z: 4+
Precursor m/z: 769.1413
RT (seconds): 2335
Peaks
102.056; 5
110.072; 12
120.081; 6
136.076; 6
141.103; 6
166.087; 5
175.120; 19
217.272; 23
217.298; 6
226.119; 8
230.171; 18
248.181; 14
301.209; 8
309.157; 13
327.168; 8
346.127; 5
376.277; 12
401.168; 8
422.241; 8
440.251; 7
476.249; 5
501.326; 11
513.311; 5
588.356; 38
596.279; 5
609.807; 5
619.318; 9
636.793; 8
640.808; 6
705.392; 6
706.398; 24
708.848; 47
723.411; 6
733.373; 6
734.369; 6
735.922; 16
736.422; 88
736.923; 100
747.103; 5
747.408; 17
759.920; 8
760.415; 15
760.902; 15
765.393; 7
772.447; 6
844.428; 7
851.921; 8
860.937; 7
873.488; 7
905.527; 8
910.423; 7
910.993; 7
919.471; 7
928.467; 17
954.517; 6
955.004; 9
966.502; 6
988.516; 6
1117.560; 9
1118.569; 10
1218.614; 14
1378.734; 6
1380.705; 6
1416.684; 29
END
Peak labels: y1+ = 175.120, y4+ = 476.249, y7+ = 747.408, y10+ = 1118.569, y14+ = 1416.684, y14++ = 708.848, y15++ = 765.393, y17++ = 844.428, y19++ = 928.467, y19+++ = 619.318, b1+ = 301.209, b3+ = 501.326, b4+ = 588.356, b6+ = 772.447, b7+ = 873.488, b8+ = 988.516, b9+ = 1117.560, b10+ = 1218.614, y19-H2O++ = 919.471, internal PAG = 226.119, internal TPAG = 327.168, internal TDE = 346.127, internal PSTD = 401.168, internal PAGTL = 440.251, E immonium = 102.056, H immonium = 110.072, F immonium = 120.081, tag ion = 230.171
Suggested sequence: (+229.16)-ATVSPSTDETPAGTLPGGSFSHSALSVDR
Match confidence: firm
PTMs: a TMT 6/10/11-plex tag on the N-terminus
Calculated monoisotopic mass: 3072.5203 Da
Matched intensity: 42%
Backbone bonds with an ion: 15 of 28
Residues whose order the peaks leave open: T2-V3, P5-S6, P11-A12, G13-T14, P16-S19, F20-H22, S23-L25, S26-D28

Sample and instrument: Sample species: Rattus norvegicus. Sample details: material: adenohypophysis; multiplexed conditions: negative control and GnRH (gonadorelin) treated. The peptides result from digestion with trypsin. Acquired on Q Exactive HF with HCD.